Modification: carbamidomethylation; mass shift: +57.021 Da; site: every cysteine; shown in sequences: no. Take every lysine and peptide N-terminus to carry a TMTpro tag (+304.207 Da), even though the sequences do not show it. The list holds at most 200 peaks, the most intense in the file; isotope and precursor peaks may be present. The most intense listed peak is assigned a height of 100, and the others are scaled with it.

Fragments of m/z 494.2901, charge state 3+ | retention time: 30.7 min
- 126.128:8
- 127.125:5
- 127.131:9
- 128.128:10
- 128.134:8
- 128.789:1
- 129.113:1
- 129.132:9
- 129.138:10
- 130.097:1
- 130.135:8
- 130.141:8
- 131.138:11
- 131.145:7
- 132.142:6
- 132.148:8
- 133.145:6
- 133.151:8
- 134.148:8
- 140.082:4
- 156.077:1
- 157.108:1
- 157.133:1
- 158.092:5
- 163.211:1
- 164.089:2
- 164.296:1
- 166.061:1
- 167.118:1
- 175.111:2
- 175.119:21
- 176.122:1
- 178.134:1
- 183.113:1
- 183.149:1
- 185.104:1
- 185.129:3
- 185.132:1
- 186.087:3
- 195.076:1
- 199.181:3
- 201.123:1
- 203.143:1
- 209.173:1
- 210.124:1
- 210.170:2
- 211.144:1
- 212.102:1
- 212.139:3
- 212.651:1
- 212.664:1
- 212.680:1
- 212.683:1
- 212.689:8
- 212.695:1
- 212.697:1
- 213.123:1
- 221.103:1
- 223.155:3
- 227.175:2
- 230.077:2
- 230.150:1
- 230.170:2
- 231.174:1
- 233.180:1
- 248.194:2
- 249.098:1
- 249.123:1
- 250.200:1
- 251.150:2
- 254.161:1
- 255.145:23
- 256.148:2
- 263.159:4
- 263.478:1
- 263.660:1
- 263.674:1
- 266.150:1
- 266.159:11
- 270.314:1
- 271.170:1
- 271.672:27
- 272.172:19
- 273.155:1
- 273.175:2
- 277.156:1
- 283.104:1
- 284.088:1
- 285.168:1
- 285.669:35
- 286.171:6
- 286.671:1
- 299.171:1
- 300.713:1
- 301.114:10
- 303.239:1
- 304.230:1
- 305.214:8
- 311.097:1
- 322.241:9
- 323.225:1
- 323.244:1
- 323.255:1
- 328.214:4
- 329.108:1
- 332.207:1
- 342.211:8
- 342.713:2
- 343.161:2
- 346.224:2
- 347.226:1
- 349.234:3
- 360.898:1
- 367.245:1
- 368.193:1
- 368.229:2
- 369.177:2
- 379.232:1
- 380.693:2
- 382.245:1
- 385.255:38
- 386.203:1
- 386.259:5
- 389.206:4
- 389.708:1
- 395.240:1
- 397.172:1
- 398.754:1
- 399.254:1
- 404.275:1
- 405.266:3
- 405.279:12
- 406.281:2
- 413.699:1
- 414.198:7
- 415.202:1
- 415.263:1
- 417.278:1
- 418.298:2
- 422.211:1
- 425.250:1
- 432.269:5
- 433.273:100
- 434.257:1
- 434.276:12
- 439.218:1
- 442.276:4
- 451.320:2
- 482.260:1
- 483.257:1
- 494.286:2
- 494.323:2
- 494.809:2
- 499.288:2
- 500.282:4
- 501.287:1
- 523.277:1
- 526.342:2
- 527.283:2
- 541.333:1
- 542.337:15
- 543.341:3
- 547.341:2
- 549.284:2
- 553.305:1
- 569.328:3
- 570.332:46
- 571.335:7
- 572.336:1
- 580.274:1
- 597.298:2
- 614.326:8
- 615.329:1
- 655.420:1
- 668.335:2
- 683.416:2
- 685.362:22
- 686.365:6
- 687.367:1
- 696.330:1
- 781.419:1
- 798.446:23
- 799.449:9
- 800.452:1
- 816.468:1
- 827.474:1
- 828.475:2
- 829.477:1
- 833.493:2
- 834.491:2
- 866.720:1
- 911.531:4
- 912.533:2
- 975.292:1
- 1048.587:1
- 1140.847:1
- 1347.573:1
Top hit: QHLLANDIPR, high
Modified residues: only the fixed ones
Chemical formula: C59[13C]7H110N18[15N]2O18
Calculated monoisotopic mass: 1479.8483 Da
Mass error: +0.1 ppm
Explained intensity: 75%
Bond coverage: 8 of 9
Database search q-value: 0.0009
Assignments: 175.119 (y1); 385.255 (y3); 500.282 (y4); 614.326 (y5); 685.362 (y6); 798.446 (y7); 911.531 (y8); 1048.587 (y9); 433.273 (b1); 570.332 (b2); 285.669 (b2++); 683.416 (b3); 342.211 (b3++); 398.754 (b4++); 157.108 (y1-H2O); 158.092 (y1-NH3); 254.161 (y2-H2O); 255.145 (y2-NH3); 367.245 (y3-H2O); 368.229 (y3-NH3); 483.257 (y4-NH3); 597.298 (y5-NH3); 668.335 (y6-NH3); 781.419 (y7-NH3); 553.305 (b2-NH3); 277.156 (b2-NH3++); 405.279 (a1); 542.337 (a2); 655.420 (a3); 494.286 (precursor+++); 157.133 (int(LA-CO)); 183.149 (int(IP-CO)); 185.129 (int(LA)); 186.087 (int(AN)); 199.181 (int(LL-CO)); 211.144 (int(IP)); 223.155 (int(HL-CO)); 227.175 (int(LL)); 230.077 (int(ND)); 251.150 (int(HL)); 299.171 (int(LAN)); 301.114 (int(AND)); 343.161 (int(NDI)); 414.198 (int(LAND)); 129.113 (R immonium); 305.214 (intact tag); 126.128 (reporter ion); 127.125 (reporter ion); 127.131 (reporter ion); 128.128 (reporter ion); 128.134 (reporter ion); 129.132 (reporter ion); 129.138 (reporter ion); 130.135 (reporter ion); 130.141 (reporter ion); 131.138 (reporter ion); 131.145 (reporter ion); 132.142 (reporter ion); 132.148 (reporter ion); 133.145 (reporter ion); 133.151 (reporter ion); 134.148 (reporter ion); 176.122 (y1 iso1); 256.148 (y2-NH3 iso1); 286.171 (b2++ iso1); 286.671 (b2++ iso2); 342.713 (b3++ iso1); 386.259 (y3 iso1); 399.254 (b4++ iso1); 406.281 (a1 iso1); 415.202 (int(LAND) iso1); 434.276 (b1 iso1); 501.287 (y4 iso1); 543.341 (a2 iso1); 571.335 (b2 iso1); 572.336 (b2 iso2); 615.329 (y5 iso1); 686.365 (y6 iso1); 687.367 (y6 iso2); 799.449 (y7 iso1); 800.452 (y7 iso2); 912.533 (y8 iso1)

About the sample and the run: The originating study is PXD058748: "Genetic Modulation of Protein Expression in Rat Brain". The material is from Rattus norvegicus. Sample conditions: material: whole brain. Proteolysis was carried out with trypsin. Fragment spectra were generated by HCD and measured on Orbitrap Fusion.